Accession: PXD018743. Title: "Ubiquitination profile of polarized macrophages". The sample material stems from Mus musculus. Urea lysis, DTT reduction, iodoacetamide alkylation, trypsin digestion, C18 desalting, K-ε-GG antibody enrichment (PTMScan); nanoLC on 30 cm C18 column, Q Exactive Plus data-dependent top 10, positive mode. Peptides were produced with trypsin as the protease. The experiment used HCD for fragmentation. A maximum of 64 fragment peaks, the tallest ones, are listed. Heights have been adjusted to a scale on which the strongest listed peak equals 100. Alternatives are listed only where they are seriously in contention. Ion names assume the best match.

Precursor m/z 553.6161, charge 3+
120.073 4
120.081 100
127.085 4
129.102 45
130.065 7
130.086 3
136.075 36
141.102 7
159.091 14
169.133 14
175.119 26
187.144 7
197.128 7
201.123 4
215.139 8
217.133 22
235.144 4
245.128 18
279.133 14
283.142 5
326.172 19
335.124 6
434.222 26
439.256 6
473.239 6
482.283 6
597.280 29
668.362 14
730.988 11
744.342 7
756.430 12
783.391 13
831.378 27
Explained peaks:
- 175.119: y1
- 434.222: y3
- 597.280: y4
- 744.342: y5
- 831.378: y6
- 245.128: b2
- 473.239: b4
- 217.133: a2
- 169.133: internal PV-28
- 197.128: internal PV
- 326.172: internal PVE
- 439.256: internal PVEI
- 120.081: F immonium
- 136.075: Y immonium
Peptide matches: {"FPVEIK[+114.0429]SFYMQR": "confident"}
Elemental formula: C77H115N19O20S | Calculated mass: 1657.8286 Da | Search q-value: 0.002 | From protein: Asparagine--tRNA ligase, cytoplasmic (Nars1, Q8BP47) | Residues: 451-462 | Stretches of unproven order: F1-P2, V3-E4, I5-K6, M10-Q11